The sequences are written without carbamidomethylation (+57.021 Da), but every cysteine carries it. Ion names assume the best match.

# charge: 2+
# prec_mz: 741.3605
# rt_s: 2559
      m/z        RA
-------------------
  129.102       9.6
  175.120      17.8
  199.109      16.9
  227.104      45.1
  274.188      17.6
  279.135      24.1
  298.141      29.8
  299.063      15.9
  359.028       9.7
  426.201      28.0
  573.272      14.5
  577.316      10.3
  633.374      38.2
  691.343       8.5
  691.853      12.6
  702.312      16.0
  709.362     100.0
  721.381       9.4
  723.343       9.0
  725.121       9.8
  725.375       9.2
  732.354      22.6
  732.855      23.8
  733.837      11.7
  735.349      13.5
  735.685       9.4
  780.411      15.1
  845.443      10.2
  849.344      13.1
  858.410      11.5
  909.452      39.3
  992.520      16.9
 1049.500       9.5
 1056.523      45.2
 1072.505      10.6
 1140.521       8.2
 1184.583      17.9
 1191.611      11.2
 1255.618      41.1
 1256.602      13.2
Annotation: y1 175.120 | y2 274.188 | y5 633.374 | y6 780.411 | y7 909.452 | y8 1056.523 | y9 1184.583 | y10 1255.618 | b2 227.104 | b3 298.141 | b4 426.201 | b5 573.272 | b6 702.312 | b7 849.344 | y8-CH4SO 992.520 | a2 199.109 | p-CH4SO++ 709.362 | p-H2O++ 732.354 | p-H2O++ M+1 732.855
Matches: {"PEAQFEM[Oxidation]PYVVR": "99%"}
Calculated mass: 1480.7021 Da
Precursor mass error: +3.0 ppm
Source protein: Protein arginine N-methyltransferase 5 (PRMT5, O14744)

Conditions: Sample source (organism): Homo sapiens. Fragmented using HCD.